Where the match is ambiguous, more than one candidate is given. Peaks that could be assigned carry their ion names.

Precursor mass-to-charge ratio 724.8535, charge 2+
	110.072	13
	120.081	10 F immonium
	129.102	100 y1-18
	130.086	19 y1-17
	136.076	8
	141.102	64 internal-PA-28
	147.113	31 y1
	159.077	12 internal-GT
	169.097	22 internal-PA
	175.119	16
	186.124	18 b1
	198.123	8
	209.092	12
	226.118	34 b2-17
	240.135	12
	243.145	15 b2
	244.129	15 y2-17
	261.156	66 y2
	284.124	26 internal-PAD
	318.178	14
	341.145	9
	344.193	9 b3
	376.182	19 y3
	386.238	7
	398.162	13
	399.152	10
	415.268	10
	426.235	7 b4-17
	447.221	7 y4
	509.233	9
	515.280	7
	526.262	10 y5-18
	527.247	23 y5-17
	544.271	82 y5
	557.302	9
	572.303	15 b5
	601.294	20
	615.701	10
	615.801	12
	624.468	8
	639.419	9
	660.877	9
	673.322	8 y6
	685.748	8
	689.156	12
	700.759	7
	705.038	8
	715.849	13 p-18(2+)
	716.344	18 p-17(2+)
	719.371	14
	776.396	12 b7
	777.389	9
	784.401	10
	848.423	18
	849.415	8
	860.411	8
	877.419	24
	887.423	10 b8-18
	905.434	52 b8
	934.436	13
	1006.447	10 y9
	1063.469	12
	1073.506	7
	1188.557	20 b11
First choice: [+57.0215]-KGTVEGFEPADNK (confidence 45%); alternatively K[+57.0215]GTVEGFEPADNK (confidence 25%); alternatively none of these (confidence 30%)
The fragments leave the site open.

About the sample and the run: The sample was prepared from Homo sapiens. Sample conditions: strain: HEK293T; material: cells; treatment: paclitaxel (mitotic arrest); time: mitosis; medium: DMEM with 10% fetal bovine serum; extract: anti-FLAG immunoprecipitation, in-gel digest. Digestion of the proteins employed trypsin. Acquisition details: instrument Q Exactive HF, fragmentation HCD.